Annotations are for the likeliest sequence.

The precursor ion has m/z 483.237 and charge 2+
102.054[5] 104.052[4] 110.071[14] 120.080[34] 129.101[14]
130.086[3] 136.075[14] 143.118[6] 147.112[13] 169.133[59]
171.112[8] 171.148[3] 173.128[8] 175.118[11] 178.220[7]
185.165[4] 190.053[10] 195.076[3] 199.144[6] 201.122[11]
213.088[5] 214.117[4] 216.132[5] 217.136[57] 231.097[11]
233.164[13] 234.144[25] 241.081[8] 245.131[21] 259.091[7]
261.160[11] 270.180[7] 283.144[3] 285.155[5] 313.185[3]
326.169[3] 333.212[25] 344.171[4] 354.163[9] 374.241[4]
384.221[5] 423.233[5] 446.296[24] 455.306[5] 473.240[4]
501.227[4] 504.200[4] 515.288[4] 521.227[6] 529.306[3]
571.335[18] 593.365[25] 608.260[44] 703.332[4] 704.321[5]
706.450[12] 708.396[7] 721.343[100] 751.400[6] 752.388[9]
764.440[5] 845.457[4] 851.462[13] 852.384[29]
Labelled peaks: 175.118 (y1 +R); 521.227 (y3 +C[+57.0215]W); 608.260 (y4 +S); 721.343 (y5 +L); 852.384 (y6 +M); 245.131 (b2 +LM); 344.171 (y2-NH3); 504.200 (y3-NH3); 703.332 (y5-H2O); 704.321 (y5-NH3); 217.136 (a2); 104.052 (M immonium)
Leading candidate: LMLSC[+57.0215]WR
Posterior probability: 99%
Formula: C42H68N12O10S2
Calculated monoisotopic mass: 964.4623 Da
Explained intensity: 35%
Bonds covered: 5 of 6
Measured neutral mass: 964.459 Da

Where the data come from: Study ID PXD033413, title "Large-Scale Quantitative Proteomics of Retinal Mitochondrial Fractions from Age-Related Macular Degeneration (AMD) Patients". Species: Homo sapiens. Experimental condition: material: retinal pigment epithelium, organelle-enriched fraction; clinical group: early AMD (Minnesota Grading System stage 2). The protein sample was treated with trypsin for digestion. What were the spectra measured on? Orbitrap Fusion Lumos.